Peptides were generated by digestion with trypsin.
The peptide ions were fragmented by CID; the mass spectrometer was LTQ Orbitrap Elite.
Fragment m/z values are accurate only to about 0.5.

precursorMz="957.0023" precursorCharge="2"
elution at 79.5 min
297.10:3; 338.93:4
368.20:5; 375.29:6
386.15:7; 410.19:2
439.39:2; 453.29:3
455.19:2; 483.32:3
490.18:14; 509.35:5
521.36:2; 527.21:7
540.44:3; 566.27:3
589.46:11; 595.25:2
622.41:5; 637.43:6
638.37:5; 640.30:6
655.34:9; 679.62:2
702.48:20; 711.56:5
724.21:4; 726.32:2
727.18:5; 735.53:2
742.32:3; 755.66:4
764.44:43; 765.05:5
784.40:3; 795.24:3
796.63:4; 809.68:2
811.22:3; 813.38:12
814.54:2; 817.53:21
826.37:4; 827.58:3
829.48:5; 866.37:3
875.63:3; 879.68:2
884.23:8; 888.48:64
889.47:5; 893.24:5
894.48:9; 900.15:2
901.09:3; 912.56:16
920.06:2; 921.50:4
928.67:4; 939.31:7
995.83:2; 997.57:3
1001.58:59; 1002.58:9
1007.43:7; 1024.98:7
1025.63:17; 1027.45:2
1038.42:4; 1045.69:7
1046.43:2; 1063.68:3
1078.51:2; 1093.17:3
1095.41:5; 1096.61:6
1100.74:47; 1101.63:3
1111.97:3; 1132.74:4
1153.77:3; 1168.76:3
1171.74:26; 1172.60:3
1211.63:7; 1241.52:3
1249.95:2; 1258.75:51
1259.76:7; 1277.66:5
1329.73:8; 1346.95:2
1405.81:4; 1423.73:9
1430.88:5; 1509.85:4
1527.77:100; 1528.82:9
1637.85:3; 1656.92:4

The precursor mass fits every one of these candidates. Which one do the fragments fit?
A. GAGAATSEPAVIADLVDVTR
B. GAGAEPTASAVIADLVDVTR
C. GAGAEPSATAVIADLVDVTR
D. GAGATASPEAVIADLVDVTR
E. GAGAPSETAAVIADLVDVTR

Option B.

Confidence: 0.99
Matched peaks:
y15: 1527.77
y8: 888.48
y9: 1001.58
y12: 1258.75
y10: 1100.74
y15^2: 764.44
y11: 1171.74
y7: 817.53
y6: 702.48
b12: 1025.63
b11: 912.56
y4: 490.18
b10: 813.38
y5: 589.46
y15 M+1: 1528.82
b11-H2O: 894.48
b8: 655.34
y9 M+1: 1002.58
b16: 1423.73
y13: 1329.73
y18-H2O^2: 884.23
b5: 386.15
y12 M+1: 1259.76
b14: 1211.63
y3: 375.29
b13: 1096.61
b8-H2O: 637.43
y14: 1430.88
b5-H2O: 368.20
y8 M+1: 889.47
y16: 1656.92
y15-H2O: 1509.85
b16-H2O: 1405.81
b9: 742.32
y11-H2O: 1153.77
b6: 483.32
y11 M+1: 1172.60
y10 M+1: 1101.63
b7-H2O: 566.27
b18: 1637.85
a12: 997.57
b13-H2O: 1078.51
b10 M+1: 814.54
a6: 455.19